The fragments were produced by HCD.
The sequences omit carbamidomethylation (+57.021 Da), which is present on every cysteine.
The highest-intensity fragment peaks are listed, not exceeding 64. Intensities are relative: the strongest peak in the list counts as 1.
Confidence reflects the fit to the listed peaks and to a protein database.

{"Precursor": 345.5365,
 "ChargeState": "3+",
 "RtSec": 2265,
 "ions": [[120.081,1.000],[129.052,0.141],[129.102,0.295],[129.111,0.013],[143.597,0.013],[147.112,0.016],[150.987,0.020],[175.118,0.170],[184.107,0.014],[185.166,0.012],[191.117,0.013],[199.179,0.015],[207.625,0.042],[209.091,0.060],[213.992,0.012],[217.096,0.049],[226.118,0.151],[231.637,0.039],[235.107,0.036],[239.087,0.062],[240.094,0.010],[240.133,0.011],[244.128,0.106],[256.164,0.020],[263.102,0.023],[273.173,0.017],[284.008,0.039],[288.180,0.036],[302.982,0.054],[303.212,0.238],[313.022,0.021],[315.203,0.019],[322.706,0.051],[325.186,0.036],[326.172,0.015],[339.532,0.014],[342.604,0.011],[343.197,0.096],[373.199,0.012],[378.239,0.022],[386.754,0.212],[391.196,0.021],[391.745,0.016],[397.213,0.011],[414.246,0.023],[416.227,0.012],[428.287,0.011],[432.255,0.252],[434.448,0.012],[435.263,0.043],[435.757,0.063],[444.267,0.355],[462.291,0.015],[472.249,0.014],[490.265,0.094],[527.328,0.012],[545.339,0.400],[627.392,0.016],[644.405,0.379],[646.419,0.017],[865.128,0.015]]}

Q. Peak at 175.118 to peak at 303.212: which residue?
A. The interval measures 128.094 and matches lysine (K), residue mass 128.095.

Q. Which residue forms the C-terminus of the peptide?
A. Residue: arginine (R).

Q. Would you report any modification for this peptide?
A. No modifications to list.

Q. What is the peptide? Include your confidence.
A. FDKVIEKR (prob. 99%)

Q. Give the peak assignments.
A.
immonium F	120.081
y(2)-17^2	143.597
y(1)	175.118
y(3)-18^2	207.625
a(2)	235.107
int DK	244.128
b(2)	263.102
y(4)^2	273.173
y(2)	303.212
y(5)^2	322.706
parent-18^3	339.532
int DKV	343.197
y(6)-17^2	378.239
y(6)^2	386.754
b(3)	391.196
y(3)-18	414.246
y(3)	432.255
y(7)-18^2	435.263
y(7)-17^2	435.757
y(7)^2	444.267
b(4)-18	472.249
b(4)	490.265
y(4)-18	527.328
y(4)	545.339
y(5)	644.405

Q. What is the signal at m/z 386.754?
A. For m/z 386.754, the assignment is y(6)^2: the last 6 residues (KVIEKR), charge 2+.

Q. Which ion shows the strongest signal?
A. mz=120.081; ion=immonium F; description=the immonium ion of phenylalanine

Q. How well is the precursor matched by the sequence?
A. The mass error is -4.2 ppm, as the calculated m/z is 345.5380.